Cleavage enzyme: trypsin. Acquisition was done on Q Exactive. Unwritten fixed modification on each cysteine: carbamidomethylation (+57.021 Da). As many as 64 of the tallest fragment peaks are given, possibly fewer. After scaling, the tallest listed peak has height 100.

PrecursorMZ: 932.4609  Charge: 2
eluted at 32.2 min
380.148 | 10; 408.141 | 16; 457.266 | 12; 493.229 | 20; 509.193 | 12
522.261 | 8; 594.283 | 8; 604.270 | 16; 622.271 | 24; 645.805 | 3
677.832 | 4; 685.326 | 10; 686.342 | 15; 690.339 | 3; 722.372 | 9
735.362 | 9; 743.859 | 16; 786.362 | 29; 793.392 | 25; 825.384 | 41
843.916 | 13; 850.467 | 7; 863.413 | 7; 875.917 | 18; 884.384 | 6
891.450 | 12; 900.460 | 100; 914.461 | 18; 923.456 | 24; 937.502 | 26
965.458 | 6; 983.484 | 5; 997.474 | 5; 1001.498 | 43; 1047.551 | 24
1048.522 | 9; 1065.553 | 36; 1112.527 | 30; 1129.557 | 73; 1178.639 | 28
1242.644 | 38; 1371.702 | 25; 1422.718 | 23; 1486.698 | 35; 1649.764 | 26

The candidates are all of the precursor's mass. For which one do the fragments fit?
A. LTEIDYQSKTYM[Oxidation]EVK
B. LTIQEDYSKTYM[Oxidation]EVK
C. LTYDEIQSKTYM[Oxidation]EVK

C, that is, LTYDEIQSKTYM[Oxidation]EVK. For the b and y ions, the match counts are 12 for A, 9 for B and 18 for C.

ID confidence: 0.99
What each peak is: 900.460 = parent-CH4SO++, 1129.557 = y9, 1001.498 = y8, 825.384 = y13++, 1242.644 = y10, 1065.553 = y9-CH4SO, 1486.698 = y12, 1112.527 = y9-NH3, 786.362 = y6, 1178.639 = y10-CH4SO, 937.502 = y8-CH4SO, 1649.764 = y13, 793.392 = y13-CH4SO++, 1371.702 = y11, 622.271 = b5, 923.456 = parent-H2O++, 1422.718 = y12-CH4SO, 493.229 = b4, 914.461 = y7, 875.917 = y14++, 408.141 = int. YDE, 743.859 = y12++, 604.270 = b5-H2O, 686.342 = y11++, 843.916 = y14-CH4SO++, 380.148 = int. TYD, 685.326 = y5, 722.372 = y6-CH4SO, 735.362 = b6, 522.261 = y4, 850.467 = y7-CH4SO, 863.413 = b7, 983.484 = y8-H2O, 677.832 = y11-NH3++